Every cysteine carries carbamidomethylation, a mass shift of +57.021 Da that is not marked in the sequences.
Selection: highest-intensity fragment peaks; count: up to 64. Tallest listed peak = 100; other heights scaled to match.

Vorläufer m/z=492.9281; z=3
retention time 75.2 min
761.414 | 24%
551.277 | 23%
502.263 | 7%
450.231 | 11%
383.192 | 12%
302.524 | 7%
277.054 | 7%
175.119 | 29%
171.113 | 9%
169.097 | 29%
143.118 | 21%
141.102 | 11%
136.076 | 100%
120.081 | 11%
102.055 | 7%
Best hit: GLYPAVDPLTSTSR
Chance of being right: 90%
Not ruled out: none in contention
Molecular formula: C65H105N17O22; Theoretical neutral mass: 1475.7620 Da; Error: +0.3 ppm; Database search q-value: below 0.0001; Stretches of unproven order: G1-L2, Y3-A5, V6-D7, P8-L9, S11-S13
Explained peaks:
m/z 136.076: Imm-Y
m/z 141.102: internal-PA-CO
m/z 143.118: a2
m/z 169.097: internal-PA
m/z 171.113: b2
m/z 175.119: y1
m/z 383.192: internal-PAVD
m/z 450.231: y4
m/z 502.263: b5
m/z 551.277: y5
m/z 761.414: y7

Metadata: The proteins had been digested by trypsin. Acquisition was done on Q Exactive HF.